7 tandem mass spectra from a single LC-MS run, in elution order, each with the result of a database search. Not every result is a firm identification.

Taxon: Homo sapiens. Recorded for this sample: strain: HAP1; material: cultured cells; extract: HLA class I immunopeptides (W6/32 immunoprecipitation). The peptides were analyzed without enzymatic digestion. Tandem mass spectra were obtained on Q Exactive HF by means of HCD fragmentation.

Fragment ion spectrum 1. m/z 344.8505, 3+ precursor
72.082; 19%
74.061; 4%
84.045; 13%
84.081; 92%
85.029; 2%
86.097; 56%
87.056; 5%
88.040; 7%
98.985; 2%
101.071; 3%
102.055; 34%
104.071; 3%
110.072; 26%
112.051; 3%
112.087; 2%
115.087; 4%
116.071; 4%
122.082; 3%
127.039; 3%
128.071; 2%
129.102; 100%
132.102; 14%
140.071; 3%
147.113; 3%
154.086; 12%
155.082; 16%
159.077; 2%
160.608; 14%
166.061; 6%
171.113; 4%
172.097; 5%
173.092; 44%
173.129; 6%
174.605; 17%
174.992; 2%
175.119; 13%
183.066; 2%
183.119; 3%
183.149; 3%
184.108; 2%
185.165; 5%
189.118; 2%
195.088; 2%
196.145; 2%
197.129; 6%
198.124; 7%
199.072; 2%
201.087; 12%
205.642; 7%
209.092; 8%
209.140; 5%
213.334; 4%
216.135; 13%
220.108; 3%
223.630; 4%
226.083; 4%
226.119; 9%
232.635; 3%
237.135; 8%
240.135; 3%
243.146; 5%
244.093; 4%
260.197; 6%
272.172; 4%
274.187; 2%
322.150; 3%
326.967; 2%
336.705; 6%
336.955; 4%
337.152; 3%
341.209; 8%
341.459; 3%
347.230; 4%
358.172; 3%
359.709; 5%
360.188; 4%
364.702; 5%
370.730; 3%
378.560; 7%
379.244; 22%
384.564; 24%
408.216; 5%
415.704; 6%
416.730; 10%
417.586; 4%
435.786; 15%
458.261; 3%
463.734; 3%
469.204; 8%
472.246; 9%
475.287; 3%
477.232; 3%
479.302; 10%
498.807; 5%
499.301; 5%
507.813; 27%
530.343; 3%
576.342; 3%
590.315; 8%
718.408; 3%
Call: AENKDQSKL
Confidence: 0.99
Modified residues: none; Chemical formula: C42H73N13O17; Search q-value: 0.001; Source protein: Transcription factor TFIIIB component B'' homolog (BDP1, A6H8Y1); Order taken from the database: A1-E2
Peak annotations: 84.045 is imm(E-H2O) | 84.081 is imm(K-NH3) | 86.097 is imm(L/I) | 87.056 is imm(N) | 88.040 is imm(D) | 101.071 is imm(Q) | 102.055 is imm(E) | 132.102 is y1 | 173.092 is a2 | 201.087 is b2 | 260.197 is y2 | 347.230 is y3 | 359.709 is y6²⁺ | 408.216 is y7-NH3²⁺ | 416.730 is y7²⁺ | 458.261 is y4-NH3 | 472.246 is y8-H2O²⁺ | 475.287 is y4 | 590.315 is y5 | 718.408 is y6

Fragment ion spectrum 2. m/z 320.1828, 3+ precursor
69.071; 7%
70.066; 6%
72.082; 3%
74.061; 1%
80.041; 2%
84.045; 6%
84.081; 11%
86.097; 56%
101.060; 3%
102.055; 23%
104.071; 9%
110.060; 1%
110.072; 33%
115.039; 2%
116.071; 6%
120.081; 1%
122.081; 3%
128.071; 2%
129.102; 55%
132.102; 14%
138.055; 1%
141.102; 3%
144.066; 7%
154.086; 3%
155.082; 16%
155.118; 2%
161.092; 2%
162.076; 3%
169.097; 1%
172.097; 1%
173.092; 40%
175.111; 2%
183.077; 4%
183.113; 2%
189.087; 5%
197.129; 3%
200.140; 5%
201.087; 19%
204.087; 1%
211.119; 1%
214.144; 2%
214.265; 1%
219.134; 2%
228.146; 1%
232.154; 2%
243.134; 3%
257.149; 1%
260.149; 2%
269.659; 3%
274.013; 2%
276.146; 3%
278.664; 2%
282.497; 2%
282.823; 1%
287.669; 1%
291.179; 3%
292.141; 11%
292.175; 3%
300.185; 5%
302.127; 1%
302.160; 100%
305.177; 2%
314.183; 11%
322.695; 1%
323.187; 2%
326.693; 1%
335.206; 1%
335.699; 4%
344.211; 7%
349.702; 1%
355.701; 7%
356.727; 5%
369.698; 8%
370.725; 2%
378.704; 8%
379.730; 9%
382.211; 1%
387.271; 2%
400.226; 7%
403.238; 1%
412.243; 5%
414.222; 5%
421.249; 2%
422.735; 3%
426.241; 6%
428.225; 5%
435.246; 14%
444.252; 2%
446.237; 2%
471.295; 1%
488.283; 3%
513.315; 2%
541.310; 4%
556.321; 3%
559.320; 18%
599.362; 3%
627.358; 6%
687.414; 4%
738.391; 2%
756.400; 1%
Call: AEAKARAEI
Confidence: 0.99
Modified residues: none; Chemical formula: C40H71N13O14; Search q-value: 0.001; Source protein: Melanoma-associated antigen D2 (MAGED2, Q9UNF1); Order taken from the database: none
Peak annotations: 84.045 is imm(E-H2O) | 84.081 is imm(K-NH3) | 86.097 is imm(L/I) | 102.055 is imm(E) | 132.102 is y1 | 173.092 is a2 | 183.077 is b2-H2O | 201.087 is b2 | 243.134 is y2-H2O | 305.177 is b6-H2O²⁺ | 314.183 is b6²⁺ | 335.206 is y6-H2O²⁺ | 335.699 is y6-NH3²⁺ | 344.211 is y6²⁺ | 349.702 is b7²⁺ | 370.725 is y7-H2O²⁺ | 379.730 is y7²⁺ | 382.211 is b4-H2O | 414.222 is b8²⁺ | 428.225 is int ARAE | 435.246 is y8-H2O²⁺ | 444.252 is y8²⁺ | 488.283 is y4 | 541.310 is y5-H2O | 559.320 is y5 | 599.362 is a6 | 627.358 is b6 | 687.414 is y6

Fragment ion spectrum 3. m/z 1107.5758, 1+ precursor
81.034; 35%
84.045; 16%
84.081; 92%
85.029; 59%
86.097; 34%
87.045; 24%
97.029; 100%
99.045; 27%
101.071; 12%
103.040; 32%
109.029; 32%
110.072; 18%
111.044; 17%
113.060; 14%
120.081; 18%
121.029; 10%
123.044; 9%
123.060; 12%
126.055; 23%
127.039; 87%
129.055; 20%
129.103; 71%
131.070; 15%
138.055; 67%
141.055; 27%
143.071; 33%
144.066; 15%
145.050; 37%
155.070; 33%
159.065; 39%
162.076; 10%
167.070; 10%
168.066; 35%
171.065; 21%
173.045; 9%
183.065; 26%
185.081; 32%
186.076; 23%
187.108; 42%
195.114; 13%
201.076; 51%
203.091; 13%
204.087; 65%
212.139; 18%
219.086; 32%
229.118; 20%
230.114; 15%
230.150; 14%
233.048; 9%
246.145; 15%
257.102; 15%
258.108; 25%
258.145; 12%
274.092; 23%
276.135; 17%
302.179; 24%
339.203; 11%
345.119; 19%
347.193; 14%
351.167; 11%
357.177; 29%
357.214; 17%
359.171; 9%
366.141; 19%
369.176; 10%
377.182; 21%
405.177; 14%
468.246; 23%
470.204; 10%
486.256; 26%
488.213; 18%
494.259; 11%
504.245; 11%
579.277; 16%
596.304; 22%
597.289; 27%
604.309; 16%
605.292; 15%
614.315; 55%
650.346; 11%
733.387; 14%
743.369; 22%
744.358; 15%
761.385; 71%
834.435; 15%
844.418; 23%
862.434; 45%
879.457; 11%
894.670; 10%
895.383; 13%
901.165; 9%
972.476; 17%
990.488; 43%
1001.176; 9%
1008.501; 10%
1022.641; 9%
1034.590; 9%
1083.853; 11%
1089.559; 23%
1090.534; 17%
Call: KEVEQFTQV
Confidence: 0.99
Modified residues: none; Chemical formula: C49H78N12O17; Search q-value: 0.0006; Source protein: NADH dehydrogenase [ubiquinone] 1 beta subcomplex subunit 10 (NDUFB10, O96000); Order taken from the database: K1-E2
Peak annotations: 84.045 is imm(E-H2O) | 84.081 is imm(K-NH3) | 101.071 is imm(Q) | 120.081 is imm(F) | 230.150 is a2 | 246.145 is y2 | 258.145 is b2 | 347.193 is y3 | 357.177 is int VEQ | 357.214 is b3 | 359.171 is int QFT-H2O | 377.182 is int QFT | 405.177 is int EQF | 468.246 is b4-H2O | 486.256 is b4 | 494.259 is y4 | 504.245 is int VEQF | 596.304 is b5-H2O | 597.289 is b5-NH3 | 604.309 is y5-H2O | 605.292 is y5-NH3 | 614.315 is b5 | 733.387 is a6 | 743.369 is b6-H2O | 744.358 is b6-NH3 | 761.385 is b6 | 834.435 is a7 | 844.418 is b7-H2O | 862.434 is b7 | 972.476 is b8-H2O | 990.488 is b8 | 1089.559 is precursor-H2O | 1090.534 is precursor-NH3

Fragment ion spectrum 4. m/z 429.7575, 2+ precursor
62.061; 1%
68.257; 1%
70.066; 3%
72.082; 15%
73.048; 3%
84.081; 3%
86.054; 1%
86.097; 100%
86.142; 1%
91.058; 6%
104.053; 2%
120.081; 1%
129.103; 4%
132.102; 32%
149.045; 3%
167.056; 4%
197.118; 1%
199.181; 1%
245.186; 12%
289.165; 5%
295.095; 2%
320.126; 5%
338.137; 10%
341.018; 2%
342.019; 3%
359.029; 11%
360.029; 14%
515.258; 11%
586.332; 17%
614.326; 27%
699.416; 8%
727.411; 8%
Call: REATGVLL
Confidence: 0.80
Close rivals: other (0.20)
Peak annotations: 72.082 is imm(V) | 86.097 is imm(L/I) | 132.102 is y1 | 245.186 is y2 | 515.258 is b5 | 586.332 is a6 | 614.326 is b6 | 699.416 is a7 | 727.411 is b7

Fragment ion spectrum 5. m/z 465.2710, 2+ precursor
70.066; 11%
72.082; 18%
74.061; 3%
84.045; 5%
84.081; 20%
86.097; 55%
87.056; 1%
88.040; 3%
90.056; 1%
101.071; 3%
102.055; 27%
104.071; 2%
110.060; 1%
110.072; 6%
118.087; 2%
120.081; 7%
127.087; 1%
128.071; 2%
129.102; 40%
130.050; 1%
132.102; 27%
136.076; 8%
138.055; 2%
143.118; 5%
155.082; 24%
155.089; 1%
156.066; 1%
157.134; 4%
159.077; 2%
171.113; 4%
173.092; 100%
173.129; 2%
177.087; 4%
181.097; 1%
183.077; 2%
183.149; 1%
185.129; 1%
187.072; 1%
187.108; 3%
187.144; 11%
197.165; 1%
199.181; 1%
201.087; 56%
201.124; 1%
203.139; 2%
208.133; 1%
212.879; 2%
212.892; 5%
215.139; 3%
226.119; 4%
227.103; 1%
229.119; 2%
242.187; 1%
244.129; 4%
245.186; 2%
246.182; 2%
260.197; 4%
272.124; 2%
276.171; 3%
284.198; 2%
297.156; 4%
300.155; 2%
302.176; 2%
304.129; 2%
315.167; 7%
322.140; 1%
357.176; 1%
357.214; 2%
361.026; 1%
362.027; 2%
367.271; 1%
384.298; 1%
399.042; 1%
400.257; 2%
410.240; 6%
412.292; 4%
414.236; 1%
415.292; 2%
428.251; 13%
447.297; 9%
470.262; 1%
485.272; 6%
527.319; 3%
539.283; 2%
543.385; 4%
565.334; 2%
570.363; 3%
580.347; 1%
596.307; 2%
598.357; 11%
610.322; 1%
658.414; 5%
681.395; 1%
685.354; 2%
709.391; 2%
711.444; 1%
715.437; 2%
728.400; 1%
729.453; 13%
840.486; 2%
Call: AEADKIGLL
Confidence: 0.99
Modified residues: none; Chemical formula: C41H72N10O14; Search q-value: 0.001; Source protein: Metalloendopeptidase OMA1, mitochondrial (OMA1, Q96E52); Order taken from the database: A1-E2, I6-G7
Peak annotations: 84.045 is imm(E-H2O) | 84.081 is imm(K-NH3) | 86.097 is imm(L/I) | 88.040 is imm(D) | 102.055 is imm(E) | 132.102 is y1 | 143.118 is int IG-CO | 159.077 is int AD-CO | 171.113 is int IG | 173.092 is a2 | 183.077 is b2-H2O | 187.072 is int AD | 201.087 is b2 | 242.187 is int KI | 244.129 is a3 | 245.186 is y2 | 272.124 is b3 | 284.198 is y3-H2O | 315.167 is int ADK | 357.214 is int DKI | 412.292 is int KIGL | 414.236 is int DKIG | 415.292 is y4 | 428.251 is int ADKI | 543.385 is y5 | 610.322 is b6-H2O | 658.414 is y6 | 685.354 is b7 | 711.444 is y7-H2O | 729.453 is y7 | 840.486 is y8-H2O

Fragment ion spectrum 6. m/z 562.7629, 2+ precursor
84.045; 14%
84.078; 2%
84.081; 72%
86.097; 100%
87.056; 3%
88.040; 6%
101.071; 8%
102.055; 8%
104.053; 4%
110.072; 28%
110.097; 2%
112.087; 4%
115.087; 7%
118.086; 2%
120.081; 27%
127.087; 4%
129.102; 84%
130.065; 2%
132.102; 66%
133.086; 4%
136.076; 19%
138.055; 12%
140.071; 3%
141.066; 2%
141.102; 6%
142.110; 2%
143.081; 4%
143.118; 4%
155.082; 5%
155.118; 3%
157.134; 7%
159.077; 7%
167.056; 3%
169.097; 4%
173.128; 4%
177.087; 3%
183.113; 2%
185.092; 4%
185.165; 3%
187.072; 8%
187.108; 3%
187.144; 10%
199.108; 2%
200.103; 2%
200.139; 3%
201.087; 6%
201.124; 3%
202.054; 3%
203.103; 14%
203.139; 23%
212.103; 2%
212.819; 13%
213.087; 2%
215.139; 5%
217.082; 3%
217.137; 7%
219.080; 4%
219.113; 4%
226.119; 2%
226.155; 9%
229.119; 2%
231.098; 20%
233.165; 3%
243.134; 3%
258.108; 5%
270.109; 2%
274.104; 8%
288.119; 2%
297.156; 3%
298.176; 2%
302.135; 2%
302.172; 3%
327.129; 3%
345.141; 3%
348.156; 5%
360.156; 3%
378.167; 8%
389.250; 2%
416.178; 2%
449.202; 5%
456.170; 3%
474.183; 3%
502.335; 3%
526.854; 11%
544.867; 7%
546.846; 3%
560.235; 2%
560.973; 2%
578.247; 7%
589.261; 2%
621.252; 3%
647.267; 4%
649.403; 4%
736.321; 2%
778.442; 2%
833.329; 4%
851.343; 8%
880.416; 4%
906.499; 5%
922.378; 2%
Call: TEFAESADAAL
Confidence: 0.99
Modified residues: none; Chemical formula: C48H73N11O20; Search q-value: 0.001; Source protein: Glycophorin-C (GYPC, P04921); Order taken from the database: T1-E2, S6-A7
Peak annotations: 84.045 is imm(E-H2O) | 86.097 is imm(L/I) | 88.040 is imm(D) | 102.055 is imm(E) | 120.081 is imm(F) | 132.102 is y1 | 203.103 is a2 | 203.139 is y2 | 213.087 is b2-H2O | 231.098 is b2 | 258.108 is int ADA | 270.109 is int AES-H2O | 274.104 is int SAD | 288.119 is int AES | 345.141 is int SADA | 348.156 is int EFA | 360.156 is b3-H2O | 378.167 is b3 | 449.202 is b4 | 560.235 is b5-H2O | 578.247 is b5 | 647.267 is b6-H2O | 736.321 is b7 | 833.329 is b8-H2O | 851.343 is b8 | 922.378 is b9

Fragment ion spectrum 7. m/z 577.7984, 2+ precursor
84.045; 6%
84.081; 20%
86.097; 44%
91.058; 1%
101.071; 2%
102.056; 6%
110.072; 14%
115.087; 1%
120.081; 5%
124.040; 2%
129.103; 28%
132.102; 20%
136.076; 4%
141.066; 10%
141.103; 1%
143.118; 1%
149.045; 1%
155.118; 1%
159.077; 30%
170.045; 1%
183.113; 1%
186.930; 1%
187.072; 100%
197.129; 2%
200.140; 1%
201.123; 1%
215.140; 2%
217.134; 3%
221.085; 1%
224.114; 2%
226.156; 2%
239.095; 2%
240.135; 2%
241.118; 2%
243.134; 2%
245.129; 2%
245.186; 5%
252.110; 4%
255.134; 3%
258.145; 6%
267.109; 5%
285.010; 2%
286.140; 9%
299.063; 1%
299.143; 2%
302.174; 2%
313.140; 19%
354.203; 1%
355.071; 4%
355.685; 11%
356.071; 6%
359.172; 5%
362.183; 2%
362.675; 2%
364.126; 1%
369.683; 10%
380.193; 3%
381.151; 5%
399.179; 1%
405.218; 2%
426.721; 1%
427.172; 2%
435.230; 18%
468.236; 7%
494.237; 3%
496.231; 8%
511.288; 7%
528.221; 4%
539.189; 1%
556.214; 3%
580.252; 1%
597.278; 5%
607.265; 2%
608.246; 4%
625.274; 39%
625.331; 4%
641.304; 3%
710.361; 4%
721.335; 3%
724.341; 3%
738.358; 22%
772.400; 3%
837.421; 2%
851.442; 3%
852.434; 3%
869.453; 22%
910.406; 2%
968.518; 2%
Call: GEVPFNHEIL
Confidence: 0.99
Modified residues: none; Chemical formula: C53H79N13O16; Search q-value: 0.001; Source protein: COP9 signalosome complex subunit 6 (COPS6, Q7L5N1); Order taken from the database: G1-E2, H7-E8
Peak annotations: 84.045 is imm(E-H2O) | 86.097 is imm(L/I) | 102.056 is imm(E) | 110.072 is imm(H) | 120.081 is imm(F) | 132.102 is y1 | 159.077 is a2 | 187.072 is b2 | 197.129 is int VP | 215.140 is int EI-CO | 217.134 is int PF-CO | 224.114 is int NH-CO | 243.134 is int EI | 245.129 is int PF | 245.186 is y2 | 252.110 is int NH | 258.145 is a3 | 267.109 is int HE | 286.140 is b3 | 359.172 is int PFN | 362.183 is int HEI-H2O | 380.193 is int HEI | 381.151 is int NHE | 399.179 is int FNH | 426.721 is y7-NH3²⁺ | 435.230 is y7²⁺ | 494.237 is int NHEI | 496.231 is int PFNH | 511.288 is y4 | 528.221 is int FNHE | 625.274 is int PFNHE | 625.331 is y5 | 738.358 is int PFNHEI | 772.400 is y6 | 851.442 is y7-H2O | 852.434 is y7-NH3 | 869.453 is y7 | 910.406 is b8 | 968.518 is y8